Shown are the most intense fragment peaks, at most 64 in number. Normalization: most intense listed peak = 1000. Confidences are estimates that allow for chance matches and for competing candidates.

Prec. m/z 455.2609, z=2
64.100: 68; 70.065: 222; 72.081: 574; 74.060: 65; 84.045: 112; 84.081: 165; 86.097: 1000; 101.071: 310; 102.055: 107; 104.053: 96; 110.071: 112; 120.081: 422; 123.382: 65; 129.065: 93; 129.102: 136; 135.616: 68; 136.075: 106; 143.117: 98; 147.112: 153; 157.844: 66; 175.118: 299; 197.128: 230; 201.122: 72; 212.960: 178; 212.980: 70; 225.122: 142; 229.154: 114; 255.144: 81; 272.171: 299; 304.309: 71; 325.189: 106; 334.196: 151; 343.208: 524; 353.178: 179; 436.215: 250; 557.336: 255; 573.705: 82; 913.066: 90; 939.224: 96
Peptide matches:
1) (pyro)-QLQTLAPR 99%
PTMs: cyclisation to pyroglutamate on the N-terminus | Chemical formula: C40H68N12O12 | Calculated monoisotopic mass: 908.5080 Da | Share of listed intensity explained: 58% | Backbone bonds with an ion: 5 of 7 | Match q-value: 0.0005 | Source protein: 5'-3' exonuclease PLD3 (PLD3, Q2KJJ8) | Taxon: Bos taurus | Order taken from the database: Q1-L2, T4-L5
Matched peaks: Imm-P at 70.065; Imm-T at 74.060; a1+ at 84.045; Imm-L/I at 86.097; Imm-Q at 101.071; y1+ at 175.118; a2+ at 197.128; b2+ at 225.122; y2-NH3+ at 255.144; y2+ at 272.171; a3+ at 325.189; y6-H2O++ at 334.196; y3+ at 343.208; b3+ at 353.178; b4-H2O+ at 436.215; y5+ at 557.336

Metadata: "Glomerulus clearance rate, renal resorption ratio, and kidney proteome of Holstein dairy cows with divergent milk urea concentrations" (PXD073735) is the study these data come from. This sample is of Bos taurus origin. Recorded for this sample: strain: German Holstein; material: kidney cortex and medulla; medium: total mixed ration, 15% crude protein. The sample was digested using trypsin. Data were collected on Q Exactive HF.